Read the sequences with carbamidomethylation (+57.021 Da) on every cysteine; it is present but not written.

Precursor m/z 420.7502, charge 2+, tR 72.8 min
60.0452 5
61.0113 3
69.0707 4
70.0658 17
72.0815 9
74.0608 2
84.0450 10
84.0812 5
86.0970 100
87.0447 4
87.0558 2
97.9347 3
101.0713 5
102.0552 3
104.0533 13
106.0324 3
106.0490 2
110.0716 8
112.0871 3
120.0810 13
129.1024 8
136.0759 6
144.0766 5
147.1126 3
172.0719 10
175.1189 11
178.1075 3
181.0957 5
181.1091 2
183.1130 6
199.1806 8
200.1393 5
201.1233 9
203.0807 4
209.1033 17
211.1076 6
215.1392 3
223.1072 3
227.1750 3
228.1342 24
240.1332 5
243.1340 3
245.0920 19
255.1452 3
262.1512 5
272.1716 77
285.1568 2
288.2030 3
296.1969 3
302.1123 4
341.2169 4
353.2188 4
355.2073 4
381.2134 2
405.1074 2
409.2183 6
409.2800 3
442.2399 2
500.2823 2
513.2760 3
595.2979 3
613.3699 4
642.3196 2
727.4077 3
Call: INLLDPR (0.99)
Modified residues: none | Elemental formula: C37H65N11O11 | Calculated monoisotopic mass: 839.4865 Da | Precursor error: -0.8 ppm | Backbone bonds with an ion: 5 of 6 | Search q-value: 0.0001 | From protein: Splicing factor 3A subunit 1 (NEMVEDRAFT_v1g233857, A7RES3) | Location: 408-414 | Species: Nematostella vectensis | Order not fixed by the main ion series: L4-D5
Fragment assignments: Imm-P 70.0658, Imm-L/I 86.0970, Imm-N 87.0558, Imm-R-NH3 112.0871, y1 175.1189, internal LL-CO 199.1806, a2 200.1393, b2-NH3 211.1076, internal LL 227.1750, b2 228.1342, y2-NH3 255.1452, y2 272.1716, b3 341.2169, y6-H2O++ 355.2073, y4 500.2823, y5 613.3699, y6 727.4077

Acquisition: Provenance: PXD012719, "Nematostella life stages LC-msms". The sample comes from Nematostella vectensis. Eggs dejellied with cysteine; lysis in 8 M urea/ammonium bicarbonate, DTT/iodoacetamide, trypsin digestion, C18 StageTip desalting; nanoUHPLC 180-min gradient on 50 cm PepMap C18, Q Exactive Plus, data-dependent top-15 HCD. Proteins were cut into peptides with trypsin. Precursor fragmentation: HCD.